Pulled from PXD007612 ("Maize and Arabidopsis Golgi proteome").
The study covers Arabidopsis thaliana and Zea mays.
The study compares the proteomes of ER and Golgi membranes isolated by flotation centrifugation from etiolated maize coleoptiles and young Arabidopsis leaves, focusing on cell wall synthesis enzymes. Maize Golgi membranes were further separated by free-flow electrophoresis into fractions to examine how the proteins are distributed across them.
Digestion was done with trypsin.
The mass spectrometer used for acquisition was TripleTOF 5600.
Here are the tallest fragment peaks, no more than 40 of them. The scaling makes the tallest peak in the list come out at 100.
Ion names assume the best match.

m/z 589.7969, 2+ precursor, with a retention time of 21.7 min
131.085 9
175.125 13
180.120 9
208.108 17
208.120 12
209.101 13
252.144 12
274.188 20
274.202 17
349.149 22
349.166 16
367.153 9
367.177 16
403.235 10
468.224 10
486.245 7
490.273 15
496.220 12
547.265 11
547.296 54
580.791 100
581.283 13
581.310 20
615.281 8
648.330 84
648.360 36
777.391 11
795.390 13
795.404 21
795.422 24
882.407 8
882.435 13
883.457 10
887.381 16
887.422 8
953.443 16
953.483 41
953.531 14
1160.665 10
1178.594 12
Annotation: 175.125 (y1); 274.188 (y2); 403.235 (y3); 490.273 (y4); 547.296 (y5); 648.330 (y6); 795.404 (y7); 882.435 (y8); 953.483 (y9); 777.391 (y7-H2O); 468.224 (y9-H2O^2); 208.108 (b2-H2O); 209.101 (b2-NH3); 367.153 (b4-NH3); 615.281 (b6-NH3); 887.381 (b9-H2O); 580.791 (parent-H2O^2); 581.283 (parent-NH3^2); 1178.594 (parent)
Best match: QPASFTGSEVR, 99%
Theoretical neutral mass: 1177.5728 Da; Cleavages seen: 9 of 10; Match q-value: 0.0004